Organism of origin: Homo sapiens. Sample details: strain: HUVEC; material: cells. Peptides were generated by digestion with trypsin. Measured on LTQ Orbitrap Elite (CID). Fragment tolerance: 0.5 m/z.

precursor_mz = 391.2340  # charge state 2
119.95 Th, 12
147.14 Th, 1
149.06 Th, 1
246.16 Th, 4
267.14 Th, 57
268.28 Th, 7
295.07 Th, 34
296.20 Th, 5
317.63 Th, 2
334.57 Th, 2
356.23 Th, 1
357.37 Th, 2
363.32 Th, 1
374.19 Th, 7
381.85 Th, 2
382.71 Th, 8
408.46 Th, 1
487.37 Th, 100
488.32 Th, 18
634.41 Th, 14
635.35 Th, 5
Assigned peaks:
ion	m/z
y1 +K	147.14
y2 +V	246.16
y5 +AGL	487.37
y6 +F	634.41
y6++	317.63
b2 +FF	295.07
b6	635.35
a2	267.14
y5 isotope	488.32
Plausible peptides:
#1 FFAGLVK [firm]
PTMs: none; Chemical formula: C40H60N8O8; Monoisotopic mass: 780.4534 Da; Mass error: +0.0 ppm; Intensity explained: 83%; Backbone bonds with an ion: 4 of 6; Measured neutral mass: 780.453 Da; Residues whose order the peaks leave open: A3-L5